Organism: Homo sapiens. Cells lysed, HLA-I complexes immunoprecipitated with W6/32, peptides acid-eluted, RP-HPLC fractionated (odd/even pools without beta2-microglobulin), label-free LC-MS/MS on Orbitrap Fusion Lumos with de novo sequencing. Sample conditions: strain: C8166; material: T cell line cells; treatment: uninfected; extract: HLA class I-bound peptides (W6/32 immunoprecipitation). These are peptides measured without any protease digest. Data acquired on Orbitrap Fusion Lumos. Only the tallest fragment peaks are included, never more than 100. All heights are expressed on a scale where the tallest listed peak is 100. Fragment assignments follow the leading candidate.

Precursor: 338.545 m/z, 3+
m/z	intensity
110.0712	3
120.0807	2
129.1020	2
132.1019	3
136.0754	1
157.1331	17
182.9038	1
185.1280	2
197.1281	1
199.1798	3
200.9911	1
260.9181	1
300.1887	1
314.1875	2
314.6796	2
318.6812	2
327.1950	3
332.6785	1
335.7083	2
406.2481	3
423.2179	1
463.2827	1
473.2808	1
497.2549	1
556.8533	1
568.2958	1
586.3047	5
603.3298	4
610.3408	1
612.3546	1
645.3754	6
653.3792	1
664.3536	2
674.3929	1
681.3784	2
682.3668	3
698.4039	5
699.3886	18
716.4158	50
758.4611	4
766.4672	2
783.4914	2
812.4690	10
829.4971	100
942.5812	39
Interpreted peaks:
132.1019: y1
157.1331: a2
185.1280: b2
406.2481: b7²⁺
463.2827: y8-NH3²⁺
473.2808: y4
612.3546: y5-NH3
698.4039: y6-H2O
699.3886: y6-NH3
716.4158: y6
812.4690: y7-NH3
829.4971: y7
942.5812: y8
Candidate peptides:
1. ALLSRRNAL (confidence 99%)
Mods: none; Calculated mass: 1012.6142 Da; Matched intensity: 79%; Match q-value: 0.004; From protein: Spectrin alpha chain, non-erythrocytic 1 (SPTAN1, Q13813); Location: 550-558; Precursor neutral mass: 1012.613 Da